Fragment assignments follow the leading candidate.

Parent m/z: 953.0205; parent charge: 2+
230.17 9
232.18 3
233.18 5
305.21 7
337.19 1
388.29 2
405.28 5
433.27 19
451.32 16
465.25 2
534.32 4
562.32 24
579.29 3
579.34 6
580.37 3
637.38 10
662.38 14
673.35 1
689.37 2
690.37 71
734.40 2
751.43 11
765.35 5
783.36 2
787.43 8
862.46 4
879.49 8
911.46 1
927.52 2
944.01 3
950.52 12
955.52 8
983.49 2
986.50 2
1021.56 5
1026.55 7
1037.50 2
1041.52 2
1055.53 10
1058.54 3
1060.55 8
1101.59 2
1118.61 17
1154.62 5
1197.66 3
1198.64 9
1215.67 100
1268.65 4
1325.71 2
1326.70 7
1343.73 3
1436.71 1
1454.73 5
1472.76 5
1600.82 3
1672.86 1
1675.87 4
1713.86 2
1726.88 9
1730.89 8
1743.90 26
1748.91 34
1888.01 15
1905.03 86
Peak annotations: 451.32: y1 +K[+304.2071]; 580.37: y2 +E; 637.38: y3 +G; 751.43: y4 +N; 879.49: y5 +Q; 950.52: y6 +A; 1021.56: y7 +A; 1118.61: y8 +P; 1215.67: y9 +P; 1343.73: y10 +Q; 1472.76: y11 +E; 433.27: b1 +[+304.2071]-Q; 562.32: b2 +E; 690.37: b3 +Q; 787.43: b4 +P; 955.52: b6 +PA; 1026.55: b7 +A; 1154.62: b8 +Q; 1268.65: b9 +N; 1454.73: b11 +GE; 734.40: y4-NH3; 862.46: y5-NH3; 1101.59: y8-NH3; 1197.66: y9-H2O; 1198.64: y9-NH3; 1325.71: y10-H2O; 1326.70: y10-NH3; 673.35: b3-NH3; 1436.71: b11-H2O; 405.28: a1; 534.32: a2; 662.38: a3; 927.52: a6; 944.01: parent-H2O^2+; 1905.03: parent; 337.19: internal PPAA; 465.25: internal PPAAQ; 579.29: internal PPAAQN; 305.21: tag ion
Potential peptides: {"[+304.2071]-QEQPPAAQNGEK[+304.2071]": "very strong, 99%"}
Molecular formula: C69[13C]14H135N19[15N]4O27
Theoretical neutral mass: 1904.0249 Da
Precursor error: +0.8 ppm
Intensity explained: 75%
Bond coverage: 11 of 11
Taxon: Python bivittatus
Neutral mass: 1904.026 Da

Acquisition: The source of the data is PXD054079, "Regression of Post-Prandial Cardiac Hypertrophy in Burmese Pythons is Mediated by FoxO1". organism=Python bivittatus. Proteins were digested with trypsin. The instrument was Q Exactive HF-X. The peak lists were processed by MaxQuant, which moves fragments of known charge to their 1+ m/z.